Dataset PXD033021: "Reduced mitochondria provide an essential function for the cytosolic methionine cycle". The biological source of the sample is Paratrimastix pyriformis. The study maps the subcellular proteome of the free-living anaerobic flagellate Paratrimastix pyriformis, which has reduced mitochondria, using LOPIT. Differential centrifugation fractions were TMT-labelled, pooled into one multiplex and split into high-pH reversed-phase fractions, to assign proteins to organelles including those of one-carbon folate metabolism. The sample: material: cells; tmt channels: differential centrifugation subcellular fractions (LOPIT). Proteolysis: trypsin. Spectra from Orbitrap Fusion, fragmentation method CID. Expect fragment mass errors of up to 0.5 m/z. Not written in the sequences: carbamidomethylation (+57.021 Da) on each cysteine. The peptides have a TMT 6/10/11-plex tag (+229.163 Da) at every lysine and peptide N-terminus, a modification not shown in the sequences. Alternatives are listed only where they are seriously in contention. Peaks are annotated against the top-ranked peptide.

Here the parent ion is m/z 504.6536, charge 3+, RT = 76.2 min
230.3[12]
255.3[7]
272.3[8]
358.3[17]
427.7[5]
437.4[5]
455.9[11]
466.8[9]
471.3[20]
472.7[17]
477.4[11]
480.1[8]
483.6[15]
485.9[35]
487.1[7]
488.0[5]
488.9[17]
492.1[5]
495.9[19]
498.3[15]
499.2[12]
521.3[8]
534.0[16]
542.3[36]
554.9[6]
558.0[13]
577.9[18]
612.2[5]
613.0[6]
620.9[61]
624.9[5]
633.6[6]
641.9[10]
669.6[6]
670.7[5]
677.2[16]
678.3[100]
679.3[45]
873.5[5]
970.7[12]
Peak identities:
272.3: y2 +PR
873.5: y5 +PFK
437.4: y5^2
970.7: y6 +P
485.9: y6^2
521.3: y7^2 +A
577.9: y8^2 +I
358.3: b1 +Q
471.3: b2 +I
542.3: b3 +A
620.9: b7^2
669.6: b8^2 +P
255.3: y2-NH3
Rank 1: QIAPPFKPR (confidence 99%)
PTMs: only the fixed ones; Chemical formula: C66[13C]8H120N16[15N]2O15; Error: +0.0 ppm; Bonds covered: 6 of 8; From protein: Non-specific serine/threonine protein kinase (PAPYR_10880, A0ABQ8UAS8); Organism: Paratrimastix pyriformis